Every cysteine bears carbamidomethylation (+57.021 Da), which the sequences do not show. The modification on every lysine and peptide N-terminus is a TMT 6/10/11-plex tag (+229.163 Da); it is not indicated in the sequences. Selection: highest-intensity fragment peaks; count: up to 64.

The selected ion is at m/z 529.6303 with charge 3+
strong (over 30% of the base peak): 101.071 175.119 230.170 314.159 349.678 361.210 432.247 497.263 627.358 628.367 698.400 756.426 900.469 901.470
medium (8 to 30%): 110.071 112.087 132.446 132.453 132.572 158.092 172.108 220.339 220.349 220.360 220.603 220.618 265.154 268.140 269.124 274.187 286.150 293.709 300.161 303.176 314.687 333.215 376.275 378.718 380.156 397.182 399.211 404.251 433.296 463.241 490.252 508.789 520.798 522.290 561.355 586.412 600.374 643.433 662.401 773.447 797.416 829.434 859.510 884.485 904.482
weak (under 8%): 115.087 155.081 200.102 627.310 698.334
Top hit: MEHAVQTQGK
Chance of being right: 99%
Runners-up: none in contention
Calculated mass: 1585.8652 Da | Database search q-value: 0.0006
Assignments: 101.071 imm Q, 110.071 imm H, 230.170 whole tag, 314.159 b3(2+), 333.215 a1, 349.678 b4(2+), 361.210 b1, 376.275 y1, 399.211 b5(2+), 433.296 y2, 463.241 b6(2+), 490.252 b2, 561.355 y3, 627.310 b3, 662.401 y4, 797.416 b5

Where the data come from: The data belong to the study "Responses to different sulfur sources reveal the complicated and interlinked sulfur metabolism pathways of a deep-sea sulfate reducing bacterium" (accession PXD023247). Sample: Oceanidesulfovibrio marinus. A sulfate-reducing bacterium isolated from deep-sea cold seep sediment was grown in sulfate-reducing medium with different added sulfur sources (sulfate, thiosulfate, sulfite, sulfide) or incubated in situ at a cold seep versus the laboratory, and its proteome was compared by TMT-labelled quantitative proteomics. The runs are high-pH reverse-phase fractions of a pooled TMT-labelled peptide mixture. The sample: run type: fraction series; strain: CS1; material: cells. enzyme=trypsin. Mass spectrometer: Q Exactive Plus. Fragmentation method: HCD.